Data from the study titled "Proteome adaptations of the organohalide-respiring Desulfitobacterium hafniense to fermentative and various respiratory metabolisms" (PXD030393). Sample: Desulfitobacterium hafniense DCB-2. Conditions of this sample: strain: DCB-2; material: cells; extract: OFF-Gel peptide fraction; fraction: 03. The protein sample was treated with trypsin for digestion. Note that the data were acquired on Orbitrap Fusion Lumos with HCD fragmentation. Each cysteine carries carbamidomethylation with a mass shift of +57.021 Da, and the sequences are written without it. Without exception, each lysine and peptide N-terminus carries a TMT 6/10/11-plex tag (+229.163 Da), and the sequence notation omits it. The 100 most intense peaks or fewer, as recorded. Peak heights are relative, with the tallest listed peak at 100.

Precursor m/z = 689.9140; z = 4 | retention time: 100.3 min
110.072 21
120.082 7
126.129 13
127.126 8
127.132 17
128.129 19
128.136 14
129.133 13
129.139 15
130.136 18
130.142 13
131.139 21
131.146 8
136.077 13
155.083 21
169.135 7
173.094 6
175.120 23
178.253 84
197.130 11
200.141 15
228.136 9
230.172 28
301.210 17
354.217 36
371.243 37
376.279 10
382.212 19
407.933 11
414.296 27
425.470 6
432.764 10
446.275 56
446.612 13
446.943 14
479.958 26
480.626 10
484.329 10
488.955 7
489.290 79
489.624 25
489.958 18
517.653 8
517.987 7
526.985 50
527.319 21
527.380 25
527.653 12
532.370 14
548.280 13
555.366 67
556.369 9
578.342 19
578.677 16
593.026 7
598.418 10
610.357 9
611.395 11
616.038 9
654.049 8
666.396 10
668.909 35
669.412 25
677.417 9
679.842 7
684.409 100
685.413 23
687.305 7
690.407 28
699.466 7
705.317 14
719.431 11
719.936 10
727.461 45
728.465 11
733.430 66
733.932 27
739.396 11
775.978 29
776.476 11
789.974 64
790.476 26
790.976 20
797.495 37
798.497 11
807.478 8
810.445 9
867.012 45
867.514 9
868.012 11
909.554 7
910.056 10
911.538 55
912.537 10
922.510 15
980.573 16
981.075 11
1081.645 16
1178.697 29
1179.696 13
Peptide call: AIIAEHKDELPGINIEALPVR, 99%
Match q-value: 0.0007 | Organism: Desulfitobacterium hafniense | Residues whose order the peaks leave open: P19-V20
Peak labels:
- Imm-H, 110.072
- reporter ion, 126.129
- reporter ion, 127.126
- reporter ion, 127.132
- reporter ion, 128.129
- reporter ion, 128.136
- reporter ion, 129.133
- reporter ion, 129.139
- reporter ion, 130.136
- reporter ion, 130.142
- reporter ion, 131.139
- reporter ion, 131.146
- internal PG, 155.083
- internal PV-CO, 169.135
- y1+, 175.120
- internal PV, 197.130
- internal IN-CO, 200.141
- internal IN, 228.136
- intact tag, 230.172
- b1+, 301.210
- y3-NH3+, 354.217
- y3+, 371.243
- internal PGIN, 382.212
- b7+++, 407.933
- b2+, 414.296
- b6++, 432.764
- b8+++, 446.275
- b8+++ iso1, 446.612
- b8+++ iso2, 446.943
- y4+, 484.329
- b9+++, 489.290
- b9+++ iso1, 489.624
- b9+++ iso2, 489.958
- b10+++, 526.985
- b10+++ iso1, 527.319
- b3+, 527.380
- b10+++ iso2, 527.653
- y5+, 555.366
- y5+ iso1, 556.369
- b12+++, 578.342
- b12+++ iso1, 578.677
- b4+, 598.418
- internal HKD, 610.357
- b7++, 611.395
- b13+++, 616.038
- b14+++, 654.049
- y6-H2O+, 666.396
- b8++, 668.909
- b8++ iso1, 669.412
- y6+, 684.409
- y6+ iso1, 685.413
- a5+, 699.466
- b5+, 727.461
- b5+ iso1, 728.465
- b9++, 733.430
- b9++ iso1, 733.932
- internal EHKD, 739.396
- b10++, 789.974
- b10++ iso1, 790.476
- b10++ iso2, 790.976
- y7+, 797.495
- y7+ iso1, 798.497
- b12++, 867.012
- b12++ iso1, 867.514
- b12++ iso2, 868.012
- y8+, 911.538
- y8+ iso1, 912.537
- b14++, 980.573
- b14++ iso1, 981.075
- y10+, 1081.645
- y11+, 1178.697
- y11+ iso1, 1179.696